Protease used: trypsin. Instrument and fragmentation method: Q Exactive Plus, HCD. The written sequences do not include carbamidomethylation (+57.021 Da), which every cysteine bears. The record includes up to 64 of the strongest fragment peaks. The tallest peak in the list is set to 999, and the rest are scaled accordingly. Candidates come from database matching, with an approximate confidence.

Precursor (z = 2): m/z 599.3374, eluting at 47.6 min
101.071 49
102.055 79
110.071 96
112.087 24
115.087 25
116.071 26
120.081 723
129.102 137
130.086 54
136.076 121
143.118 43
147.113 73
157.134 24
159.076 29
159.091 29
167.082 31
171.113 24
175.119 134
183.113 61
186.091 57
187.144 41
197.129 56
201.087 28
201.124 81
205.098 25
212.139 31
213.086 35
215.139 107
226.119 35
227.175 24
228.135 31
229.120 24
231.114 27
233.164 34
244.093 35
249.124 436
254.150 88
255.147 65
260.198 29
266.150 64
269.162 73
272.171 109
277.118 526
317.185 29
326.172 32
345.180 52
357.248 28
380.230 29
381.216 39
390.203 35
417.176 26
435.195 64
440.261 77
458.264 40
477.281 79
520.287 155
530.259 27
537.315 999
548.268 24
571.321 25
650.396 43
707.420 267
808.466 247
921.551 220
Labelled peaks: {"102.055": "immonium E", "112.087": "immonium R-NH3", "120.081": "immonium F", "159.076": "internal SA", "175.119": "y(1)", "183.113": "internal LS-H2O", "201.124": "internal LS", "249.124": "a(2)", "255.147": "y(2)-NH3", "266.150": "internal PPA", "269.162": "y(5)^2+", "272.171": "y(2)", "277.118": "b(2)", "390.203": "b(3)", "440.261": "y(4)", "520.287": "y(5)-NH3", "530.259": "b(5)-H2O", "537.315": "y(5)", "548.268": "b(5)", "650.396": "y(6)", "808.466": "y(8)", "921.551": "y(9)"}
Match: FELSAIPPAPR
ID confidence: 0.99
Modified residues: none
Calculated monoisotopic mass: 1196.6554 Da
Precursor mass error: +4.1 ppm
Intensity explained: 66%
Backbone bonds with an ion: 7 of 10